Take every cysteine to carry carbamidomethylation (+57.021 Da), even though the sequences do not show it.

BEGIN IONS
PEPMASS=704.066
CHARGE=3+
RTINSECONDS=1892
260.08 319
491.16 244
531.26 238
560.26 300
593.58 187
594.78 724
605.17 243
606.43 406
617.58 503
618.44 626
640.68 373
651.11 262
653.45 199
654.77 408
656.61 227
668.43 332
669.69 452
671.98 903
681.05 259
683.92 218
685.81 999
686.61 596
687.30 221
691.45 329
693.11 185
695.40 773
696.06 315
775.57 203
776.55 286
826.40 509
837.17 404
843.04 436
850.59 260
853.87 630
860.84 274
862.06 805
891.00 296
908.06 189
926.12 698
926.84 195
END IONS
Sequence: MQKATGQLGQSHLLSQVKR
Reliability: probable, 90%
Formula: C89H156N30O27S
Share of listed intensity explained: 21%
Measured neutral mass: 2109.176 Da
Order taken from the database: M1-Q2, G6-S11, H12-L14, S15-R19
Peaks accounted for: y16 2+ 862.06 | y17 2+ 926.12 | y15 2+ 826.40 | y5 617.58 | b2 260.08 | b5 560.26 | y8 2+ 491.16

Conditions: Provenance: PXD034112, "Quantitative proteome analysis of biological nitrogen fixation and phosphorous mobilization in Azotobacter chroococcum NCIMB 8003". Conditions of this sample: organism: Azotobacter chroococcum; strain: NCIMB 8003; material: cells. The proteins underwent trypsin digestion. Acquired on Orbitrap Fusion with CID. Fragments were measured at unit resolution, so match them within 0.5 m/z.